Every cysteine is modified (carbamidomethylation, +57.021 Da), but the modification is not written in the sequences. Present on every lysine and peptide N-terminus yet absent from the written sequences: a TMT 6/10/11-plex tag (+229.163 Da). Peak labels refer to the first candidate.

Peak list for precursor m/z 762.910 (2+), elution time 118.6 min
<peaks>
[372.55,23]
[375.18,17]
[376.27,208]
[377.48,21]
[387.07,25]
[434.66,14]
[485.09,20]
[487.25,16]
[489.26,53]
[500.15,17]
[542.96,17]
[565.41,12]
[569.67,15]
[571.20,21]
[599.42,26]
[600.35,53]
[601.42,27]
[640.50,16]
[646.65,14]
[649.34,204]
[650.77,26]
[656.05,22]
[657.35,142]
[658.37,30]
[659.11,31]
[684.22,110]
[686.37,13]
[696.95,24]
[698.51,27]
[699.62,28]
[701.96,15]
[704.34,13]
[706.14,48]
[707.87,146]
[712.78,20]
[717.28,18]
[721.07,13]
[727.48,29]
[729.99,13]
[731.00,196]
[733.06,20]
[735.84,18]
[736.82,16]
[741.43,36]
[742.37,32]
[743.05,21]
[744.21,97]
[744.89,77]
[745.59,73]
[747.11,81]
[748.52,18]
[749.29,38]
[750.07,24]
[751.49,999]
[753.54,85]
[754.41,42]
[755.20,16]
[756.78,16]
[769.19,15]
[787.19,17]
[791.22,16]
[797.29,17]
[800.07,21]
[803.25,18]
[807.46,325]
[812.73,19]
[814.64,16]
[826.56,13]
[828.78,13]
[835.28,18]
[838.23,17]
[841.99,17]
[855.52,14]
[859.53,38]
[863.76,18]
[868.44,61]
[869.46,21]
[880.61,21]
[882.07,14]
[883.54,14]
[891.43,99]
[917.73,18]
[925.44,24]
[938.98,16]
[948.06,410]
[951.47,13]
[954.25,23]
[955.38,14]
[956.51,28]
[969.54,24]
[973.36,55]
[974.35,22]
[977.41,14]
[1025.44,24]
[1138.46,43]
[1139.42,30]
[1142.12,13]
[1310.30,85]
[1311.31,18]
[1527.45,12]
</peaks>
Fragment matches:
| m/z | ion |
|---|---|
| 387.07 | y4 |
| 571.20 | y6 |
| 925.44 | y10 |
| 600.35 | b4 |
| 954.25 | b8 |
| 1025.44 | b9 |
| 1138.46 | b10 |
| 1310.30 | b12 |
| 753.54 | precursor-H2O²⁺ |
| 601.42 | b4+i |
| 955.38 | b8+i |
| 1139.42 | b10+i |
| 1311.31 | b12+i |
Sequence: ADALPEGAALN(+0.98)GPV
Probability correct: 80%
Runners-up: none in contention
Measured neutral mass: 1523.805 Da

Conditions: Species listed for the study: Homo sapiens and Mus musculus. Urea lysis, reduction/alkylation, methanol-chloroform precipitation, LysC/trypsin digestion, TMT10-plex labelling, basic-pH reversed-phase fractionation (12 fractions), nanoLC C18 with SPS-MS3 on an Orbitrap Fusion. The sample: material: hippocampus; tmt channels: Ubqln2 knockout and wild type littermates mixed; method: TMT10-plex SPS-MS3, Orbitrap Fusion; fraction: 6. Protein cleavage by trypsin. These are CID spectra. The fragment scans are low resolution (about ±0.5 m/z).